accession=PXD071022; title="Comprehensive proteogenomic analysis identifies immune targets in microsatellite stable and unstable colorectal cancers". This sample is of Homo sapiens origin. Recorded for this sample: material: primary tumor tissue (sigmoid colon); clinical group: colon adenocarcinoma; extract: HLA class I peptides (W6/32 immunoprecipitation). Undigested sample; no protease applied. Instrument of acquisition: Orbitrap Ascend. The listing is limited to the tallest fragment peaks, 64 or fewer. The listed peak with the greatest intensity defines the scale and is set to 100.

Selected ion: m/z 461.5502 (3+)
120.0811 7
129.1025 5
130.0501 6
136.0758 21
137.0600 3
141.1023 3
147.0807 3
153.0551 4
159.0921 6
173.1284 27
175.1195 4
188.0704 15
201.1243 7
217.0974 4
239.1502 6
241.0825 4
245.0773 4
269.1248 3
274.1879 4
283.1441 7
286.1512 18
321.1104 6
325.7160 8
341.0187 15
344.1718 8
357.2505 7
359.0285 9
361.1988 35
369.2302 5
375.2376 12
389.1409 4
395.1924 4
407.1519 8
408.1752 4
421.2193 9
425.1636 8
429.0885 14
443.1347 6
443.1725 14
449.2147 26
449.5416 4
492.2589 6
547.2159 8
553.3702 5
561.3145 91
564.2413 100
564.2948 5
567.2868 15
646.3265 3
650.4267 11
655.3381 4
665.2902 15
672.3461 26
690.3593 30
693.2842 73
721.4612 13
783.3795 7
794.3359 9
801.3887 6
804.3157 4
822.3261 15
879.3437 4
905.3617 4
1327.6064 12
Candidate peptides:
* REYDEETVRW	99%
Elemental formula: C60H87N17O21
Bond coverage: 6 of 9
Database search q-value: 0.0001
Measured neutral mass: 1381.629 Da
Identified fragments:
120.0811 7 unassigned
129.1025 5 unassigned
130.0501 6 unassigned
136.0758 21 imm(Y)
137.0600 3 unassigned
141.1023 3 unassigned
147.0807 3 unassigned
153.0551 4 unassigned
159.0921 6 imm(W)
173.1284 27 internal TV-CO
175.1195 4 unassigned
188.0704 15 unassigned
201.1243 7 internal TV
217.0974 4 unassigned
239.1502 6 unassigned
241.0825 4 unassigned
245.0773 4 internal DE
269.1248 3 b2-NH3
274.1879 4 unassigned
283.1441 7 unassigned
286.1512 18 b2
321.1104 6 unassigned
325.7160 8 unassigned
341.0187 15 unassigned
344.1718 8 y2-NH3
357.2505 7 unassigned
359.0285 9 unassigned
361.1988 35 y2
369.2302 5 unassigned
375.2376 12 unassigned
389.1409 4 unassigned
395.1924 4 unassigned
407.1519 8 unassigned
408.1752 4 unassigned
421.2193 9 a3
425.1636 8 unassigned
429.0885 14 unassigned
443.1347 6 unassigned
443.1725 14 unassigned
449.2147 26 b3
449.5416 4 unassigned
492.2589 6 unassigned
547.2159 8 b4-NH3
553.3702 5 unassigned
561.3145 91 y4
564.2413 100 b4
564.2948 5 unassigned
567.2868 15 unassigned
646.3265 3 unassigned
650.4267 11 unassigned
655.3381 4 unassigned
665.2902 15 a5
672.3461 26 y5-H2O
690.3593 30 y5
693.2842 73 b5
721.4612 13 unassigned
783.3795 7 unassigned
794.3359 9 a6
801.3887 6 y6-H2O
804.3157 4 b6-H2O
822.3261 15 b6
879.3437 4 unassigned
905.3617 4 b7-H2O
1327.6064 12 unassigned